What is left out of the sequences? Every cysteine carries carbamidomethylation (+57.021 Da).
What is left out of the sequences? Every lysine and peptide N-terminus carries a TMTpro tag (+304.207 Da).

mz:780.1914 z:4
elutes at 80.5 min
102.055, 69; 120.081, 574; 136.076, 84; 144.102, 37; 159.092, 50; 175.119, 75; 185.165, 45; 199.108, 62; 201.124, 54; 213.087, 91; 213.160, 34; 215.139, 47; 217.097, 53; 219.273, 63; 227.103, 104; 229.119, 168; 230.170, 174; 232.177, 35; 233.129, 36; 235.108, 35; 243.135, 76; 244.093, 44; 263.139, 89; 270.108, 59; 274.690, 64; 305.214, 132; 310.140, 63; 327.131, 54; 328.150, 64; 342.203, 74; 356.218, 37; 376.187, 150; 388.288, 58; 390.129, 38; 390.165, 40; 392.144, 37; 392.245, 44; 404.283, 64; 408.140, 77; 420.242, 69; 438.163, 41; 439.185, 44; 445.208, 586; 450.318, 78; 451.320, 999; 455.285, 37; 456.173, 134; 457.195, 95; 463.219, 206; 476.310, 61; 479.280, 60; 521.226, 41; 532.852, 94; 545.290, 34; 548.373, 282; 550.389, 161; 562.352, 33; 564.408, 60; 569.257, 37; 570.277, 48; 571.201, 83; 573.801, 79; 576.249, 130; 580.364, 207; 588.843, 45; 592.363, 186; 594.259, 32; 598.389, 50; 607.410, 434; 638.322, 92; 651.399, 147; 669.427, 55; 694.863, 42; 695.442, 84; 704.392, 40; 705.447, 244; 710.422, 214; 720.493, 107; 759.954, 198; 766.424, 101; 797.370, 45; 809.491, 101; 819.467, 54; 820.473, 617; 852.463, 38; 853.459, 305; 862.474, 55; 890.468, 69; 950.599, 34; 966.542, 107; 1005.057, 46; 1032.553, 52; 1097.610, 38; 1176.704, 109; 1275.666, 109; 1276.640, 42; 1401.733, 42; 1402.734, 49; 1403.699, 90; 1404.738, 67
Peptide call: SSLIDPDGGELVELIVPETEIGVK
Est. probability: 0.99
PTMs: only the fixed ones | Calculated mass: 3116.7354 Da | Precursor error: +0.4 ppm | Share of listed intensity explained: 35% | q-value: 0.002 | Order taken from the database: P6-D7, G8-V16, P17-E20
Annotated peaks: [(102.055, "imm E"), (244.093, "int. GGE"), (270.108, "int. PDG"), (305.214, "cleaved tag"), (310.140, "int. PET-H2O"), (327.131, "int. PDGG"), (328.150, "int. PET"), (342.203, "int. LID"), (356.218, "int. ELI"), (392.245, "b1"), (451.320, "y1"), (455.285, "int. LVEL"), (456.173, "int. PDGGE"), (457.195, "int. PETE"), (479.280, "b2"), (550.389, "y2"), (569.257, "int. PDGGEL"), (570.277, "int. PETEI"), (588.843, "y8^2"), (592.363, "b3"), (607.410, "y3"), (705.447, "b4"), (720.493, "y4"), (820.473, "b5"), (1032.553, "b7")]

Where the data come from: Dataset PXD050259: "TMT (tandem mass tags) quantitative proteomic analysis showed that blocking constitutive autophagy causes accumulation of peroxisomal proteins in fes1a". The sample was prepared from Arabidopsis thaliana. Recorded for this sample: material: seedlings; medium: MS solid medium. Proteins were proteolysed with trypsin. These are HCD spectra acquired on Q Exactive HF.